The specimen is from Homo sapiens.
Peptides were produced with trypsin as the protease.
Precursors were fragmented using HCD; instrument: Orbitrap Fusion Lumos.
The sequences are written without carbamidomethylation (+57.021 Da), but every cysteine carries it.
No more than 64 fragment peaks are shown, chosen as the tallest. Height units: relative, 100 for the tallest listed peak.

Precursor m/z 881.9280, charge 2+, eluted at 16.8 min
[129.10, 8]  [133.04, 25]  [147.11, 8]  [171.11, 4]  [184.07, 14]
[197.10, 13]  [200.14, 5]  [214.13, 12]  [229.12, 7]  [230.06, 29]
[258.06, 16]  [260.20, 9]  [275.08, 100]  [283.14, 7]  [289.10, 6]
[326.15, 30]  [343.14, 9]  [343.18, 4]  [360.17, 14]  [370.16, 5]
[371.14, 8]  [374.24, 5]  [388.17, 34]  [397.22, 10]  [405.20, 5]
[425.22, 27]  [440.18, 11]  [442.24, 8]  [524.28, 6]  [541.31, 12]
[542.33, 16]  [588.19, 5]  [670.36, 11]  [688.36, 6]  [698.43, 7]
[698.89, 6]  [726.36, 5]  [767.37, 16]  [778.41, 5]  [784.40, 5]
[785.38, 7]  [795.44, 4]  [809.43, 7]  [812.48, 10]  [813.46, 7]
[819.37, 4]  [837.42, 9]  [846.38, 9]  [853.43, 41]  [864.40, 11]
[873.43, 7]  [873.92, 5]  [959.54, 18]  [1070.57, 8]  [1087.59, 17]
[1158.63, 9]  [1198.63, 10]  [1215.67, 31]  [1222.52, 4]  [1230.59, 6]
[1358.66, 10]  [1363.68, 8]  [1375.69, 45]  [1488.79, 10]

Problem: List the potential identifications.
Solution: CNICGAQFNRPANLK
Probability correct: 99%

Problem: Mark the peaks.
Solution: 129.10 -> y1-H2O | 133.04 -> a1 | 147.11 -> y1 | 258.06 -> b2-NH3 | 260.20 -> y2 | 275.08 -> b2 | 283.14 -> internal-PAN | 289.10 -> internal-CGA | 360.17 -> a3 | 370.16 -> b3-H2O | 371.14 -> b3-NH3 | 374.24 -> y3 | 388.17 -> b3 | 542.33 -> y5 | 588.19 -> b5-NH3 | 688.36 -> y12²⁺ | 698.43 -> y6 | 795.44 -> y7-NH3 | 812.48 -> y7 | 873.43 -> precursor-NH3²⁺ | 959.54 -> y8 | 1070.57 -> y9-NH3 | 1087.59 -> y9 | 1158.63 -> y10 | 1198.63 -> y11-NH3 | 1215.67 -> y11 | 1358.66 -> y12-NH3 | 1375.69 -> y12 | 1488.79 -> y13

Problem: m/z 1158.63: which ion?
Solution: The peak at m/z 1158.63 comes from y10, that is, the last 10 residues (AQFNRPANLK), charge 1+.